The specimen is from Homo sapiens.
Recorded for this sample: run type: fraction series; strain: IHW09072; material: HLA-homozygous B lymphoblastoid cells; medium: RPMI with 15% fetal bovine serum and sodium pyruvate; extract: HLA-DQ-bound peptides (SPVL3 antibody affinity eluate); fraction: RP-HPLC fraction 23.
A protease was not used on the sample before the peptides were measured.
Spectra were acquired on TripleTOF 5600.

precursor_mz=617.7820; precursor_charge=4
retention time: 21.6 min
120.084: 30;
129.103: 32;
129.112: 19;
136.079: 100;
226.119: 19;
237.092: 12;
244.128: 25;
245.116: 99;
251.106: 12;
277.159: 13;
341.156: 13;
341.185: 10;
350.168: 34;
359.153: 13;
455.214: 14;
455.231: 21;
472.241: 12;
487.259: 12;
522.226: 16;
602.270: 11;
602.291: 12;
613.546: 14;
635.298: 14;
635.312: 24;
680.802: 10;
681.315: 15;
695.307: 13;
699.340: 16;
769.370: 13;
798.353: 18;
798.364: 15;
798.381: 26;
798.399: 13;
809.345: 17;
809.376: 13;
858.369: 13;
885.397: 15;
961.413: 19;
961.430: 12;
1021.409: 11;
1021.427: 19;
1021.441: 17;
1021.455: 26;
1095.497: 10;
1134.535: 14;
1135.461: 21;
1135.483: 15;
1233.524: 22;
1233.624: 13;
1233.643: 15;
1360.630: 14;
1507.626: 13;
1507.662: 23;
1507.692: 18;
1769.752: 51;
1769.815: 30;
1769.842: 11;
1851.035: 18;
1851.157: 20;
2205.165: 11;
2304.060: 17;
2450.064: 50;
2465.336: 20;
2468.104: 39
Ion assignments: 245.116 is y2; 1769.752 is b13; 2468.104 is precursor; 350.168 is y6^2+; 244.128 is y4^2+; 129.112 is imm. R; 1507.692 is y12; 2304.060 is b18-NH3; 522.226 is b4; 699.340 is y6; 681.315 is y6-H2O; 798.364 is b6; 885.397 is b13^2+; 1360.630 is y11; 635.298 is b5; 359.153 is y3; 487.259 is y4; 251.106 is a2; 472.241 is int DDKI; 961.430 is b7; 602.270 is y5; 1095.497 is y17^2+; 680.802 is y11^2+
Peptide: YDDKIYYFFREDNPDKNPE
Estimated probability: 0.99
Alternatives: none
Modified residues: none | Calculated monoisotopic mass: 2467.0968 Da | Intensity explained: 38% | Protein: Semaphorin-7A (SEMA7A, O75326) | Protein positions: 236-254 | Protein's organism: Homo sapiens | Order not fixed by the main ion series: Y1-D2, D3-K4, F9-N13, P18-E19